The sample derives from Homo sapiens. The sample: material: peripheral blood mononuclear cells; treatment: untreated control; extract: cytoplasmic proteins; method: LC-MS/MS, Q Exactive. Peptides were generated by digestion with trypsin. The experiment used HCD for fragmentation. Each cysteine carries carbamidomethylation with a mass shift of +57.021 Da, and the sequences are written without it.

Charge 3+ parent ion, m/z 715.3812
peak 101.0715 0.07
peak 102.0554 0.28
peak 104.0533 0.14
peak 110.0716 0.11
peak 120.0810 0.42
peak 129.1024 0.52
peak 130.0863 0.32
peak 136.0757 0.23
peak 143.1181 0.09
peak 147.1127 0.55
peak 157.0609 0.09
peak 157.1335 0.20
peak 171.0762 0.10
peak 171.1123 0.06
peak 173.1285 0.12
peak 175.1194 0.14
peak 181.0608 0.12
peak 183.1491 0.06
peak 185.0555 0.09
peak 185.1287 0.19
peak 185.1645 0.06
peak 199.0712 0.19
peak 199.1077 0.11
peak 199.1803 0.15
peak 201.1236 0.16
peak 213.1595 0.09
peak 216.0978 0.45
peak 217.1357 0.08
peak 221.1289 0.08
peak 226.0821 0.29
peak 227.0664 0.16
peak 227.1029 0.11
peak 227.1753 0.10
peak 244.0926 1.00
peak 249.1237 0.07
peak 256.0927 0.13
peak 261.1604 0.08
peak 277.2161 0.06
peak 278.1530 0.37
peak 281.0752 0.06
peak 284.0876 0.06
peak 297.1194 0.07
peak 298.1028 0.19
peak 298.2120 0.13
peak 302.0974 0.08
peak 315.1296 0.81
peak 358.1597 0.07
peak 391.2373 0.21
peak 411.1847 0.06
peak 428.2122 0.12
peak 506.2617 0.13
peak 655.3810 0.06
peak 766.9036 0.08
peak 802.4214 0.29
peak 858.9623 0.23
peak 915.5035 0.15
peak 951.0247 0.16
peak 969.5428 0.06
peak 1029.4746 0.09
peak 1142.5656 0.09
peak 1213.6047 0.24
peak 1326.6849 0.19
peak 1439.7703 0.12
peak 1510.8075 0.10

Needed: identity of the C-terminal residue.
Lysine, written K.

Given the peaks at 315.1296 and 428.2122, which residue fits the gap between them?
The interval measures 113.0826 and matches leucine or isoleucine (L/I), residue mass 113.0841.

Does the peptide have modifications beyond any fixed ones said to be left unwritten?
Modifications to report: none.

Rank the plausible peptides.
NEALIALLREGESLEDLMK, 0.99

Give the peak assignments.
244.0926 (b2); 315.1296 (b3); 147.1127 (y1); 129.1024 (y1-H2O); 216.0978 (a2); 278.1530 (y2); 130.0863 (y1-NH3); 802.4214 (y14++); 226.0821 (b2-H2O); 102.0554 (E immonium); 858.9623 (y15++); 391.2373 (y3); 157.1335 (int. AL-CO); 298.1028 (b3-NH3); 185.1287 (int. AL); 201.1236 (int. SL); 951.0247 (y17++); 227.0664 (b2-NH3); 915.5035 (y16++); 199.1803 (int. LI-CO); 104.0533 (M immonium); 298.2120 (int. ALI); 506.2617 (y4); 173.1285 (int. SL-CO); 428.2122 (b4); 227.1753 (int. LI); 766.9036 (y13++); 297.1194 (b3-H2O); 358.1597 (int. LED); 411.1847 (b4-NH3)